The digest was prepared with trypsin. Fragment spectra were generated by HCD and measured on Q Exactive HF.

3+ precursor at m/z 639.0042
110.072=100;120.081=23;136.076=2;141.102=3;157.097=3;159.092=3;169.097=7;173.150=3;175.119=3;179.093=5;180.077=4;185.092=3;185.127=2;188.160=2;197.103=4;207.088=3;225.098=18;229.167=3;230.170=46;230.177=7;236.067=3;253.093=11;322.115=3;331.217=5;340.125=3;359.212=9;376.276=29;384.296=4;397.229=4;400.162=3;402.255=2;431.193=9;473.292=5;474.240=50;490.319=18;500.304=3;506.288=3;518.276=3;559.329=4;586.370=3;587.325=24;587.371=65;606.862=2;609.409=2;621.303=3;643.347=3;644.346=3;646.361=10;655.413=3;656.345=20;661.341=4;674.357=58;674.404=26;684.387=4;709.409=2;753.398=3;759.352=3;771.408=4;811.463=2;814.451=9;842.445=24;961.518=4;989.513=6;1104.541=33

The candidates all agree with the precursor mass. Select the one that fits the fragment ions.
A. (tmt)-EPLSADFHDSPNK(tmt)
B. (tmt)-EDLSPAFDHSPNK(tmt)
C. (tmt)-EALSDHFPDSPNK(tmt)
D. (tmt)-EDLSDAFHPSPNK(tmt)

B, namely (tmt)-EDLSPAFDHSPNK(tmt).

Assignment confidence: very high
Peak identities: 376.276 is y(1), 490.319 is y(2), 587.371 is y(3), 674.404 is y(4), 811.463 is y(5), 359.212 is b(1), 474.240 is b(2), 587.325 is b(3), 674.357 is b(4), 771.408 is b(5), 842.445 is b(6), 989.513 is b(7), 1104.541 is b(8), 621.303 is b(9)++, 473.292 is y(2)-NH3, 397.229 is y(5)-H2O++, 656.345 is b(4)-H2O, 753.398 is b(5)-H2O, 331.217 is a(1), 559.329 is a(3), 646.361 is a(4), 814.451 is a(6), 961.518 is a(7), 141.102 is internal PA-CO, 157.097 is internal SP-CO, 169.097 is internal PA, 185.092 is internal SP, 197.103 is internal HS-CO, 207.088 is internal HS-H2O, 225.098 is internal HS, 253.093 is internal DH, 322.115 is internal DHS-H2O, 340.125 is internal DHS, 400.162 is internal FDH, 431.193 is internal PAFD, 110.072 is immonium H, 120.081 is immonium F, 230.170 is cleaved tag